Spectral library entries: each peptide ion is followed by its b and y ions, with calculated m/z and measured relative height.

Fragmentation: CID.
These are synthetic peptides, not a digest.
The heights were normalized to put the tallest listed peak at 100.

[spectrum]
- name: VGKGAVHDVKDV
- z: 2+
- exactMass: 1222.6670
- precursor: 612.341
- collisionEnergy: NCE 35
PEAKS
m/z=233.113, relInt=2, assignment=y2
m/z=285.192, relInt=7, assignment=b3
m/z=325.193, relInt=2, assignment=b7++
m/z=342.214, relInt=3, assignment=b4
m/z=356.685, relInt=79, assignment=y6++
m/z=361.208, relInt=13, assignment=y3
m/z=382.706, relInt=8, assignment=b8++
m/z=413.251, relInt=11, assignment=b5
m/z=432.240, relInt=7, assignment=b9++
m/z=460.277, relInt=36, assignment=y4
m/z=470.248, relInt=2, assignment=y9++
m/z=496.288, relInt=74, assignment=b10++
m/z=512.319, relInt=20, assignment=b6
m/z=534.296, relInt=29, assignment=y10++
m/z=553.801, relInt=100, assignment=b11++
m/z=562.807, relInt=67, assignment=y11++
m/z=575.304, relInt=18, assignment=y5
m/z=649.378, relInt=12, assignment=b7
m/z=712.362, relInt=23, assignment=y6
m/z=764.405, relInt=55, assignment=b8
m/z=811.431, relInt=8, assignment=y7
m/z=863.473, relInt=51, assignment=b9
m/z=882.468, relInt=2, assignment=y8
m/z=939.489, relInt=17, assignment=y9
m/z=991.568, relInt=3, assignment=b10

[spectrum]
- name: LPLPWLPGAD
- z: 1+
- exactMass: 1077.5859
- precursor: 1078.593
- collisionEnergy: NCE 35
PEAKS
m/z=324.228, relInt=1, assignment=b3
m/z=359.156, relInt=16, assignment=y4
m/z=472.240, relInt=9, assignment=y5
m/z=607.360, relInt=32, assignment=b5
m/z=658.320, relInt=1, assignment=y6
m/z=720.444, relInt=100, assignment=b6
m/z=755.372, relInt=34, assignment=y7
m/z=817.497, relInt=5, assignment=b7
m/z=868.456, relInt=9, assignment=y8
m/z=874.519, relInt=3, assignment=b8
m/z=945.556, relInt=22, assignment=b9
m/z=965.509, relInt=3, assignment=y9

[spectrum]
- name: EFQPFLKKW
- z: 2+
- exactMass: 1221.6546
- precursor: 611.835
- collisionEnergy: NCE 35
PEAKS
m/z=205.097, relInt=13, assignment=y1
m/z=277.118, relInt=3, assignment=b2
m/z=333.192, relInt=16, assignment=y2
m/z=405.177, relInt=11, assignment=b3
m/z=409.750, relInt=8, assignment=y6++
m/z=461.287, relInt=16, assignment=y3
m/z=473.779, relInt=5, assignment=y7++
m/z=509.790, relInt=16, assignment=b8++
m/z=547.313, relInt=18, assignment=y8++
m/z=574.371, relInt=11, assignment=y4
m/z=721.440, relInt=3, assignment=y5
m/z=762.382, relInt=11, assignment=b6
m/z=818.492, relInt=100, assignment=y6
m/z=890.477, relInt=3, assignment=b7
m/z=946.551, relInt=5, assignment=y7
m/z=1018.572, relInt=26, assignment=b8

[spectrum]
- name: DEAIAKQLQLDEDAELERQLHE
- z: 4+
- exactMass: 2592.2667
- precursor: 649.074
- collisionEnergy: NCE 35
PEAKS
m/z=245.077, relInt=35, assignment=b2
m/z=316.114, relInt=40, assignment=b3
m/z=429.198, relInt=20, assignment=b4
m/z=499.269, relInt=10, assignment=b9++
m/z=500.235, relInt=10, assignment=b5
m/z=532.922, relInt=10, assignment=y13+++
m/z=555.811, relInt=5, assignment=b10++
m/z=562.788, relInt=10, assignment=y9++
m/z=575.608, relInt=10, assignment=y14+++
m/z=613.325, relInt=10, assignment=b11++
m/z=620.302, relInt=15, assignment=y10++
m/z=628.330, relInt=10, assignment=b6
m/z=684.823, relInt=10, assignment=y11++
m/z=698.687, relInt=35, assignment=y17+++
m/z=742.337, relInt=70, assignment=y12++
m/z=756.389, relInt=10, assignment=b7
m/z=770.878, relInt=10, assignment=b14++
m/z=798.879, relInt=100, assignment=y13++
m/z=816.078, relInt=10, assignment=b21+++
m/z=862.908, relInt=25, assignment=y14++
m/z=869.473, relInt=10, assignment=b8
m/z=997.531, relInt=5, assignment=b9

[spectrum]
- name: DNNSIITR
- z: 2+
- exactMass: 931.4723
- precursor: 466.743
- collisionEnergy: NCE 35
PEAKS
m/z=175.119, relInt=10, assignment=y1
m/z=230.077, relInt=32, assignment=b2
m/z=276.167, relInt=45, assignment=y2
m/z=344.120, relInt=10, assignment=b3
m/z=352.208, relInt=5, assignment=y6++
m/z=389.251, relInt=100, assignment=y3
m/z=409.230, relInt=5, assignment=y7++
m/z=431.152, relInt=28, assignment=b4
m/z=502.335, relInt=52, assignment=y4
m/z=544.236, relInt=27, assignment=b5
m/z=589.367, relInt=42, assignment=y5
m/z=657.320, relInt=12, assignment=b6
m/z=703.410, relInt=67, assignment=y6
m/z=758.368, relInt=5, assignment=b7

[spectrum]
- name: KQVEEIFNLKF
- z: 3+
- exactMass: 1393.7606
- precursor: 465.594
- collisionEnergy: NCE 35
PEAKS
m/z=166.086, relInt=25, assignment=y1
m/z=243.140, relInt=2, assignment=b4++
m/z=261.158, relInt=2, assignment=y4++
m/z=294.181, relInt=6, assignment=y2
m/z=307.661, relInt=3, assignment=b5++
m/z=334.692, relInt=40, assignment=y5++
m/z=356.229, relInt=4, assignment=b3
m/z=364.203, relInt=17, assignment=b6++
m/z=391.234, relInt=9, assignment=y6++
m/z=407.265, relInt=11, assignment=y3
m/z=437.737, relInt=26, assignment=b7++
m/z=455.755, relInt=7, assignment=y7++
m/z=485.272, relInt=4, assignment=b4
m/z=494.759, relInt=7, assignment=b8++
m/z=520.277, relInt=1, assignment=y8++
m/z=521.308, relInt=40, assignment=y4
m/z=551.301, relInt=9, assignment=b9++
m/z=614.314, relInt=38, assignment=b5
m/z=615.348, relInt=100, assignment=b10++
m/z=668.377, relInt=40, assignment=y5
m/z=727.398, relInt=32, assignment=b6
m/z=781.461, relInt=2, assignment=y6
m/z=874.467, relInt=3, assignment=b7
m/z=1101.594, relInt=10, assignment=b9

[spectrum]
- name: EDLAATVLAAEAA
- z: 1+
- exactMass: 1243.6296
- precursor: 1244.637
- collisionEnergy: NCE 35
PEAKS
m/z=700.351, relInt=6, assignment=b7
m/z=813.435, relInt=10, assignment=b8
m/z=816.446, relInt=1, assignment=y9
m/z=884.472, relInt=24, assignment=b9
m/z=955.509, relInt=33, assignment=b10
m/z=1000.567, relInt=2, assignment=y11
m/z=1084.552, relInt=65, assignment=b11
m/z=1155.589, relInt=100, assignment=b12

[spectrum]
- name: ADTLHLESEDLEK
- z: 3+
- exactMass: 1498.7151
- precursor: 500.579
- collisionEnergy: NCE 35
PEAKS
m/z=147.113, relInt=1, assignment=y1
m/z=187.071, relInt=9, assignment=b2
m/z=276.155, relInt=2, assignment=y2
m/z=288.119, relInt=3, assignment=b3
m/z=317.158, relInt=2, assignment=y5++
m/z=326.177, relInt=1, assignment=b6++
m/z=360.674, relInt=5, assignment=y6++
m/z=389.239, relInt=7, assignment=y3
m/z=390.698, relInt=6, assignment=b7++
m/z=401.203, relInt=9, assignment=b4
m/z=425.195, relInt=7, assignment=y7++
m/z=434.214, relInt=3, assignment=b8++
m/z=504.266, relInt=4, assignment=y4
m/z=538.262, relInt=2, assignment=b5
m/z=550.267, relInt=14, assignment=y9++
m/z=556.249, relInt=2, assignment=b10++
m/z=606.809, relInt=17, assignment=y10++
m/z=612.791, relInt=4, assignment=b11++
m/z=633.309, relInt=5, assignment=y5
m/z=651.346, relInt=1, assignment=b6
m/z=657.333, relInt=100, assignment=y11++
m/z=677.312, relInt=3, assignment=b12++
m/z=714.846, relInt=25, assignment=y12++
m/z=720.341, relInt=13, assignment=y6
m/z=780.389, relInt=2, assignment=b7
m/z=849.384, relInt=2, assignment=y7
m/z=962.468, relInt=1, assignment=y8

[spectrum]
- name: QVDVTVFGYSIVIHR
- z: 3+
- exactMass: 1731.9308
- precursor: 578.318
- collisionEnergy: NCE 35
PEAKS
m/z=175.119, relInt=1, assignment=y1
m/z=228.134, relInt=1, assignment=b2
m/z=312.178, relInt=3, assignment=y2
m/z=362.727, relInt=2, assignment=y6++
m/z=425.262, relInt=16, assignment=y3
m/z=442.230, relInt=1, assignment=b4
m/z=444.259, relInt=2, assignment=y7++
m/z=472.769, relInt=5, assignment=y8++
m/z=524.330, relInt=9, assignment=y4
m/z=546.303, relInt=19, assignment=y9++
m/z=595.838, relInt=18, assignment=y10++
m/z=637.414, relInt=5, assignment=y5
m/z=646.362, relInt=100, assignment=y11++
m/z=695.896, relInt=7, assignment=y12++
m/z=724.446, relInt=5, assignment=y6
m/z=753.409, relInt=24, assignment=y13++
m/z=802.943, relInt=1, assignment=y14++
m/z=944.531, relInt=2, assignment=y8

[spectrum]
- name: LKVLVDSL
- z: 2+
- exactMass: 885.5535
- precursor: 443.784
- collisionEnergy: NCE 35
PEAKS
m/z=132.102, relInt=12, assignment=y1
m/z=219.134, relInt=20, assignment=y2
m/z=242.186, relInt=35, assignment=b2
m/z=277.207, relInt=14, assignment=b5++
m/z=334.161, relInt=52, assignment=y3
m/z=334.721, relInt=5, assignment=b6++
m/z=341.255, relInt=11, assignment=b3
m/z=378.237, relInt=36, assignment=b7++
m/z=387.242, relInt=14, assignment=y7++
m/z=433.229, relInt=42, assignment=y4
m/z=454.339, relInt=54, assignment=b4
m/z=546.313, relInt=11, assignment=y5
m/z=553.407, relInt=100, assignment=b5
m/z=645.382, relInt=46, assignment=y6
m/z=668.434, relInt=22, assignment=b6
m/z=755.466, relInt=21, assignment=b7
m/z=773.477, relInt=5, assignment=y7

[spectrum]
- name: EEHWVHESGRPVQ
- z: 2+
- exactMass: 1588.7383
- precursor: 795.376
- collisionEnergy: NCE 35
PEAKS
m/z=343.198, relInt=6, assignment=y3
m/z=396.151, relInt=14, assignment=b3
m/z=455.230, relInt=2, assignment=y8++
m/z=499.299, relInt=3, assignment=y4
m/z=546.231, relInt=2, assignment=b9++
m/z=556.320, relInt=10, assignment=y5
m/z=582.231, relInt=20, assignment=b4
m/z=597.804, relInt=7, assignment=y10++
m/z=624.281, relInt=5, assignment=b10++
m/z=643.352, relInt=34, assignment=y6
m/z=666.334, relInt=75, assignment=y11++
m/z=672.808, relInt=4, assignment=b11++
m/z=681.299, relInt=32, assignment=b5
m/z=722.342, relInt=41, assignment=b12++
m/z=730.855, relInt=18, assignment=y12++
m/z=772.395, relInt=38, assignment=y7
m/z=818.358, relInt=10, assignment=b6
m/z=909.454, relInt=100, assignment=y8
m/z=947.401, relInt=14, assignment=b7
m/z=1008.522, relInt=55, assignment=y9
m/z=1034.433, relInt=4, assignment=b8
m/z=1091.454, relInt=1, assignment=b9
m/z=1194.601, relInt=28, assignment=y10
m/z=1247.555, relInt=14, assignment=b10